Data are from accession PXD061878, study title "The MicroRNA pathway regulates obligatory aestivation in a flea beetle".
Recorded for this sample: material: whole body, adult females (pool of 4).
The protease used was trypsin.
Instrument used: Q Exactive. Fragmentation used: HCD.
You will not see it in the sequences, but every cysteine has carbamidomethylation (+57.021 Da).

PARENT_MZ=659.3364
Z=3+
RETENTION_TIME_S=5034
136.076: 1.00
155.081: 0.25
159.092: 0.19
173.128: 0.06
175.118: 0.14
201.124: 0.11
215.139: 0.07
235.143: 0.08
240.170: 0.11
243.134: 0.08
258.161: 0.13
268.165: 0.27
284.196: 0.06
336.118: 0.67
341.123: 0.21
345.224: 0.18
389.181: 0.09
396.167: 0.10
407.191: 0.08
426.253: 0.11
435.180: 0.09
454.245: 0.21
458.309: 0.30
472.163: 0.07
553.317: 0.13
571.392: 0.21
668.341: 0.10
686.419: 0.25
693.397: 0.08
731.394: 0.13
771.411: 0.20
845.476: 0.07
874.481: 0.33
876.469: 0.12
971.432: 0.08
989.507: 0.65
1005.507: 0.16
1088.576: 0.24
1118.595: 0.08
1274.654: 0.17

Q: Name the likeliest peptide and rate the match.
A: GDYVPGIWVDGMDILAVR (99%)

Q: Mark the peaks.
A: imm Y = 136.076, b3 = 336.118, y9 = 989.507, y8 = 874.481, y4 = 458.309, int. PGI = 268.165, y6 = 686.419, int. PG = 155.081, y10 = 1088.576, y5 = 571.392, int. PGIW = 454.245, y14^2+ = 771.411, imm W = 159.092, y3 = 345.224, y11 = 1274.654, y1 = 175.118, int. PGIWVD = 668.341, int. LAV = 284.196

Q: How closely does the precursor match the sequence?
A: Taking 659.3364 as the calculated m/z, the error equals 0.0 ppm.

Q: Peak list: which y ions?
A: y1, y3, y4, y5, y6, y8, y9, y10, y11 and y14.

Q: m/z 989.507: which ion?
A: Identity of m/z 989.507: y9 - the last 9 residues (DGMDILAVR), charge 1+.

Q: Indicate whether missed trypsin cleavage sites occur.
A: Missed sites: 0.